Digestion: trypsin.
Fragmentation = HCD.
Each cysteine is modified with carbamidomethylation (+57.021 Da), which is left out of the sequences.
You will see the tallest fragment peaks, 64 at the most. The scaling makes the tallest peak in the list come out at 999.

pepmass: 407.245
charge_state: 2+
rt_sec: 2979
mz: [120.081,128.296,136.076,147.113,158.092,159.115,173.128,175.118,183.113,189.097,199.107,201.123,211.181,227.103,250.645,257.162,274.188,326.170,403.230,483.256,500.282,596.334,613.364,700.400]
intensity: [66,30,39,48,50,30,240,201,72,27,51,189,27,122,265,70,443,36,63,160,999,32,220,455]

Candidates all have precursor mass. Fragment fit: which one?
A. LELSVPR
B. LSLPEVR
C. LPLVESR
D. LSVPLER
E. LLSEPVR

Which one? B, LSLPEVR. Per candidate, the matched b and y ions number 2 for A, 8 for B, 2 for C, 4 for D and 5 for E.

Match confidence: near certain
What each peak is: y1-NH3 158.092, a2 173.128, y1 175.118, b2-H2O 183.113, int(PE-CO) 199.107, b2 201.123, int(PE) 227.103, y4^2 250.645, y2-NH3 257.162, y2 274.188, int(PEV) 326.170, y3 403.230, y4-NH3 483.256, y4 500.282, y5-NH3 596.334, y5 613.364, y6 700.400